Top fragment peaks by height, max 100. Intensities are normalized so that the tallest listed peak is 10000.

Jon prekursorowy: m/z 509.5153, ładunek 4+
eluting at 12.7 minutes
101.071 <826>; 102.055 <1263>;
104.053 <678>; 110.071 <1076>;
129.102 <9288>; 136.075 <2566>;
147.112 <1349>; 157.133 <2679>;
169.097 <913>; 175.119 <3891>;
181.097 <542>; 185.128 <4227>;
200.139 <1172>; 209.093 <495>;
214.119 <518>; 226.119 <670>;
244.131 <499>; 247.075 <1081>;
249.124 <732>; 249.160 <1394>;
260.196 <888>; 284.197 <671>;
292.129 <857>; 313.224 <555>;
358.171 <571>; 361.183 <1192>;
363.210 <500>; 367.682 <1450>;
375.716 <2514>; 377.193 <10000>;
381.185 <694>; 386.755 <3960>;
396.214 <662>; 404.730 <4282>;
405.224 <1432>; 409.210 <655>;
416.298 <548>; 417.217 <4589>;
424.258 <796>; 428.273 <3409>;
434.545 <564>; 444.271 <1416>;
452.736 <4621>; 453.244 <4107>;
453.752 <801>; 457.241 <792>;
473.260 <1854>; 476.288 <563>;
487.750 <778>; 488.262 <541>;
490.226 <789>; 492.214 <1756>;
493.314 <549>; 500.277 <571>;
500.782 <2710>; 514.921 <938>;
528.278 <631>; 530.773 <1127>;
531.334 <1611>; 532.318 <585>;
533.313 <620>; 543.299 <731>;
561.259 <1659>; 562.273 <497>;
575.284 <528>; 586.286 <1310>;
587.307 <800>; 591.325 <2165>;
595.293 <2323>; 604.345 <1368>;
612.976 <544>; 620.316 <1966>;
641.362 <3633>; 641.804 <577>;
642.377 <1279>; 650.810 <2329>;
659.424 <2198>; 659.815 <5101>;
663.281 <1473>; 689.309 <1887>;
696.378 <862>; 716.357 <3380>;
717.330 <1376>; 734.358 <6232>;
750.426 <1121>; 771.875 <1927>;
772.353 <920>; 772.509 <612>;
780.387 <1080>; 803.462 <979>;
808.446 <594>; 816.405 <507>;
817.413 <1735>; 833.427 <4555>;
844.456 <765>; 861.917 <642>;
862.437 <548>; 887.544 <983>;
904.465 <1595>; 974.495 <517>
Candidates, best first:
1. AKLYQIEEDKKQAEADR 99%
Elemental formula: C87H143N25O31 | Calculated monoisotopic mass: 2034.0382 Da | Mass error: -3.0 ppm | Precursor neutral mass: 2034.032 Da
Interpreted peaks: 175.119 y(1), 361.183 y(3), 181.097 y(3)(2+), 490.226 y(4), 561.259 y(5), 817.413 y(7), 409.210 y(7)(2+), 473.260 y(8)(2+), 530.773 y(9)(2+), 595.293 y(10)(2+), 659.815 y(11)(2+), 716.357 y(12)(2+), 780.387 y(13)(2+), 861.917 y(14)(2+), 200.139 b(2), 313.224 b(3), 476.288 b(4), 604.345 b(5), 488.262 b(8)(2+), 586.286 y(10)-H2O(2+), 650.810 y(11)-H2O(2+), 771.875 y(13)-NH3(2+), 457.241 internal-KQAE, 101.071 imm(Q), 102.055 imm(E), 136.075 imm(Y)

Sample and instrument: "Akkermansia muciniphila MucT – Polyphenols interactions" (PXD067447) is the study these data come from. The sample originates from Akkermansia muciniphila ATCC BAA-835. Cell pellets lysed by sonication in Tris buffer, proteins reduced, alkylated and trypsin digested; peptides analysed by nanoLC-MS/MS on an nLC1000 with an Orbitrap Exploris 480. Recorded for this sample: strain: MucT (ATCC BAA-835); material: cells; medium: basal medium; treatment: vehicle control; time: 12 h. The digestion used trypsin. Spectra from Orbitrap Exploris 480, fragmentation method HCD.